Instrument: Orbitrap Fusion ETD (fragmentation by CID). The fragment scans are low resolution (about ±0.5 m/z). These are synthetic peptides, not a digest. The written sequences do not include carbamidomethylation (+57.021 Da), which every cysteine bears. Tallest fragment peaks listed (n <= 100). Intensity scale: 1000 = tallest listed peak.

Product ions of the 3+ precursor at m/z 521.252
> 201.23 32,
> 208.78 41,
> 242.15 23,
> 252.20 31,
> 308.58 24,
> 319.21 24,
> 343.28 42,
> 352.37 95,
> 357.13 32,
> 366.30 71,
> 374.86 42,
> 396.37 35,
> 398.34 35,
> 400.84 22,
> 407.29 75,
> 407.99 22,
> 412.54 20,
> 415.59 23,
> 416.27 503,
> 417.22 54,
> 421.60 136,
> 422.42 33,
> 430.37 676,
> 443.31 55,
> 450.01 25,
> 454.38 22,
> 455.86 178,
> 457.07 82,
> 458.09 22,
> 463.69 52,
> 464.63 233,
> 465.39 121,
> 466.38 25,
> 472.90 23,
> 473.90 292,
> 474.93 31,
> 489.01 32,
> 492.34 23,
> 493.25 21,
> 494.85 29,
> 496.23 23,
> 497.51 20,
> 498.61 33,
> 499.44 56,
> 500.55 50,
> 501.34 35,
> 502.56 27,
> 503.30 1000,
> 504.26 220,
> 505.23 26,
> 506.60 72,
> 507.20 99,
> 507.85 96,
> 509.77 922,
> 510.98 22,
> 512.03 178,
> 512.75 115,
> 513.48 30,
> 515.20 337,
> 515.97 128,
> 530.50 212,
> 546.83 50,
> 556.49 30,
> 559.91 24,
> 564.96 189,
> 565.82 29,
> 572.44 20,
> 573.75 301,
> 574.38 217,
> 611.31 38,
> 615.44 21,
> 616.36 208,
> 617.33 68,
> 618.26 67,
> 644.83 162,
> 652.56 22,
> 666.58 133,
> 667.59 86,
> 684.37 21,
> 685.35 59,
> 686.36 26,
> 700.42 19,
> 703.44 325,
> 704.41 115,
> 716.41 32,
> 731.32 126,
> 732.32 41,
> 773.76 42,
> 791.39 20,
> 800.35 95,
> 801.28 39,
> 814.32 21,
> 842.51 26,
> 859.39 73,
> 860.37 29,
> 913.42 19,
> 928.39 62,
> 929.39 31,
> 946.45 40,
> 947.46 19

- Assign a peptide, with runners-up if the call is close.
  CRGEDLQSISPGSR - 99%

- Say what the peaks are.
  319.21: y3, 416.27: y4, 503.30: y5, 616.36: y6, 703.44: y7, 352.37: y7 2+, 731.32: b6, 859.39: b7, 430.37: b7 2+, 946.45: b8, 473.90: b8 2+, 573.75: b10 2+, 564.96: b10-H2O 2+, 530.50: y10 2+ or b9 2+, 515.20: p-H2O 3+, 417.22: y4 iso1, 504.26: y5 iso1, 617.33: y6 iso1, 704.41: y7 iso1, 732.32: b6 iso1, 860.37: b7 iso1, 947.46: b8 iso1

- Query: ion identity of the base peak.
  What appears at m/z 503.30 is y5, namely the last 5 residues (SPGSR), charge 1+.